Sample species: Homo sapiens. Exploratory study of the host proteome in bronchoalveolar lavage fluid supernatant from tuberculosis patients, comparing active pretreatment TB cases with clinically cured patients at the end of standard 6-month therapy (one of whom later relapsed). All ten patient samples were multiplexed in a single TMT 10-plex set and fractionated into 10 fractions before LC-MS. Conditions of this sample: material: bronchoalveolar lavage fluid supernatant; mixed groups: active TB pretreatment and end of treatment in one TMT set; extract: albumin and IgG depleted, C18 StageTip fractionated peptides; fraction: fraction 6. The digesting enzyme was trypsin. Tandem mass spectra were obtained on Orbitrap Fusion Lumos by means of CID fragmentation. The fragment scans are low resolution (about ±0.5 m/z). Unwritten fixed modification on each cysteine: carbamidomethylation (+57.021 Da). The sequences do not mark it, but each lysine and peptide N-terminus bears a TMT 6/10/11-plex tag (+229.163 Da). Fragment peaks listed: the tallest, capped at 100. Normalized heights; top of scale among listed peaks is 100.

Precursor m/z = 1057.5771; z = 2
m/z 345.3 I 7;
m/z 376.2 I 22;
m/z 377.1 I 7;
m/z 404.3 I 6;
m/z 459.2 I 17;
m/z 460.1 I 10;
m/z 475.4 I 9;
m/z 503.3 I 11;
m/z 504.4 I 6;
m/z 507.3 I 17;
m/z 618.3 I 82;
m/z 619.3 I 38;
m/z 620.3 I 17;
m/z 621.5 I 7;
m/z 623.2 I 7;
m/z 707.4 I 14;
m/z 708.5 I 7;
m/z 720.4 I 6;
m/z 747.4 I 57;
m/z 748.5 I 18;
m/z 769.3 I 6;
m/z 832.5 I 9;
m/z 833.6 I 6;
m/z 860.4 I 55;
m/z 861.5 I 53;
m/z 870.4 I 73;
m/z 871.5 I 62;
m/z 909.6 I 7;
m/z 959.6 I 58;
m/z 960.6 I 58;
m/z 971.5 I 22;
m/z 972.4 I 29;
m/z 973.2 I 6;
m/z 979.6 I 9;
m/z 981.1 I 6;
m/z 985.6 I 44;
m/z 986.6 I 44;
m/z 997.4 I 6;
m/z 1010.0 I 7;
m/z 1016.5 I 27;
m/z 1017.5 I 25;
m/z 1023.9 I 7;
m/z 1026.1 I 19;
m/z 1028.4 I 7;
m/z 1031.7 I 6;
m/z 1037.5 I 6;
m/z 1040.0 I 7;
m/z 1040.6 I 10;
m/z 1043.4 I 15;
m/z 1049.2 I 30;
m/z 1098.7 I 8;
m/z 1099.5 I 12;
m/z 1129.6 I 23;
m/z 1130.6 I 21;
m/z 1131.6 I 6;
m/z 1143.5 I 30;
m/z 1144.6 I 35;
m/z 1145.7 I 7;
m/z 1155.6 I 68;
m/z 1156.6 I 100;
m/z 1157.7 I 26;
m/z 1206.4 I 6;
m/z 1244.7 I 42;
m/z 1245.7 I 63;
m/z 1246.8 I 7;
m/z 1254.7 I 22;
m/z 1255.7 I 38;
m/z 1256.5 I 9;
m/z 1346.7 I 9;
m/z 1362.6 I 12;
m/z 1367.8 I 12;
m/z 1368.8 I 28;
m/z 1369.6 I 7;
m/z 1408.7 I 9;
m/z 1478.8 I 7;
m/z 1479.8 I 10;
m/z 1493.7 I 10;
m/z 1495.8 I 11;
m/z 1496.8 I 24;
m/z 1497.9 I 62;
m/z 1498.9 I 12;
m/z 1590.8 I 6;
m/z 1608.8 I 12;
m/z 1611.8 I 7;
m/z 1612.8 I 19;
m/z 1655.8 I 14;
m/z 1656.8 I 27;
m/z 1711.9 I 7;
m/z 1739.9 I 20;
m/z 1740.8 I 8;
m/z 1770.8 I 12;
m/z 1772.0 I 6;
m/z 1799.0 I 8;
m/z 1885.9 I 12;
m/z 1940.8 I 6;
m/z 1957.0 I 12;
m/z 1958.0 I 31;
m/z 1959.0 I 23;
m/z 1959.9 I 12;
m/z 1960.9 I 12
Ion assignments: {"y2 +MK": 507.3, "y4 +SL": 707.4, "y5 +Y": 870.4, "y6 +D": 985.6, "y7 +I": 1098.7, "y8 +G": 1155.6, "y9 +V": 1254.7, "y10 +L": 1367.8, "y11 +E": 1496.8, "y12 +D": 1611.8, "b2 +SS": 404.3, "b3 +V": 503.3, "b4 +D": 618.3, "b5 +E": 747.4, "b6 +L": 860.4, "b7 +V": 959.6, "b8 +G": 1016.5, "b9 +I": 1129.6, "b10 +D": 1244.7, "y11-H2O": 1478.8, "y11-NH3": 1479.8, "b13-NH3": 1590.8, "a3": 475.4, "a6": 832.5, "y1 or a2": 376.2, "b4 isotope": 619.3, "y4 isotope": 708.5, "b5 isotope": 748.5}
Sequence: SSVDELVGIDYSLMK
ID confidence: confident
Runners-up: nothing close
Molecular formula: C88[13C]8H158N18[15N]2O30S
Precursor mass error: +0.7 ppm
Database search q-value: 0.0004